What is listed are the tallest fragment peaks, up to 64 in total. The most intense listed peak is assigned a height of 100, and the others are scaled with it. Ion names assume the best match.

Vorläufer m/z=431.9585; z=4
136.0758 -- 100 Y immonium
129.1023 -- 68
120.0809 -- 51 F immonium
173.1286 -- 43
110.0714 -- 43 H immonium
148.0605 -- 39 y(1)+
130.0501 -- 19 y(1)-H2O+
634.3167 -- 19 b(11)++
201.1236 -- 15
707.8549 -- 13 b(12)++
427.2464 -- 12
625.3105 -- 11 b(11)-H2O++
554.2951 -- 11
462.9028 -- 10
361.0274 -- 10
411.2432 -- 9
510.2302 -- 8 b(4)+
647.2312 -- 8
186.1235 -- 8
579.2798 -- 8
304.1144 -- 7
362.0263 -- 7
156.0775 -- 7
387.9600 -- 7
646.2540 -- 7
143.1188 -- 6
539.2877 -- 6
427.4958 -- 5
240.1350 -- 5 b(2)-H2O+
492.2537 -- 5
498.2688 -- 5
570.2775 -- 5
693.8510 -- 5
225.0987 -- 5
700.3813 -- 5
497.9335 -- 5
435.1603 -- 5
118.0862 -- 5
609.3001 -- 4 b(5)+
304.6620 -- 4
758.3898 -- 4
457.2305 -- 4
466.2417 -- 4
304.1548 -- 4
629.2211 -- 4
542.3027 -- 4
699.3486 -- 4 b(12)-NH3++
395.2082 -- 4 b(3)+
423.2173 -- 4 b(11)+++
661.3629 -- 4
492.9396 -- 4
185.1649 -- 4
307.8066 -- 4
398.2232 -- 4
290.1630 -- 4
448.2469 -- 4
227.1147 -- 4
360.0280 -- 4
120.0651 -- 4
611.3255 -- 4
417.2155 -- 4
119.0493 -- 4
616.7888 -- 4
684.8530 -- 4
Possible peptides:
  KEHDVKKEDGTFYE, probability 90%
Modified residues: none; Elemental formula: C76H113N19O27; Calculated monoisotopic mass: 1723.8053 Da; Precursor error: -0.3 ppm; Matched intensity: 46%; From protein: Asparagine--tRNA ligase, cytoplasmic (NARS1, O43776); Taxon: Homo sapiens

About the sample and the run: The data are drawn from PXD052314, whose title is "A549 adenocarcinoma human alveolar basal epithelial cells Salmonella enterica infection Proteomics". The study covers Escherichia coli and Homo sapiens. A549 cells infected with Salmonella enterica; MAPP proteasome-peptide isolation, proteasome pull-down and whole-cell extract; trypsin digestion for shotgun; label-free LC-MS/MS on Orbitrap Exploris 480. Experimental condition: strain: A549; material: cells. Enzyme field: none; sample not digested. Data were collected with HCD fragmentation on Orbitrap Exploris 480.